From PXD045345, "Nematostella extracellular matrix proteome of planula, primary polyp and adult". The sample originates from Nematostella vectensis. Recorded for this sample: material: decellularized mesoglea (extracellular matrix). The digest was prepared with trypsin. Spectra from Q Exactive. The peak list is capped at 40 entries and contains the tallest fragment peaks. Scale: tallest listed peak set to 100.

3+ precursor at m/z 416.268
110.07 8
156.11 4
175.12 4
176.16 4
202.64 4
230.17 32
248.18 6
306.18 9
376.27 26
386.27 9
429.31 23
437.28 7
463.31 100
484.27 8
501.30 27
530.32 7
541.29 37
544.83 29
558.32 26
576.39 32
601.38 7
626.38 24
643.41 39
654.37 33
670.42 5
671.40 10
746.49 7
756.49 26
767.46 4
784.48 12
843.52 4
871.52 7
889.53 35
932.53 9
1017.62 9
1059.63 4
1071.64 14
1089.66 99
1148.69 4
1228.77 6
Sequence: [TMT6plex]-RDGIISK[TMT6plex] (99%)
Elemental formula: C49[13C]8H101N13[15N]2O15
Theoretical neutral mass: 1245.7811 Da
Intensity explained: 59%
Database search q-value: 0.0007
Source protein: 40S ribosomal protein S21 (NEMVEDRAFT_v1g109201, A7S8Q0)
Organism: Nematostella vectensis
Observed mass: 1245.782 Da
Assigned peaks: 376.27 = y1; 463.31 = y2; 576.39 = y3; 746.49 = y5; 386.27 = b1; 501.30 = b2; 558.32 = b3; 671.40 = b4; 784.48 = b5; 871.52 = b6; 484.27 = b2-NH3; 541.29 = b3-NH3; 654.37 = b4-NH3; 767.46 = b5-NH3; 530.32 = a3; 643.41 = a4; 756.49 = a5; 843.52 = a6; 230.17 = cleaved tag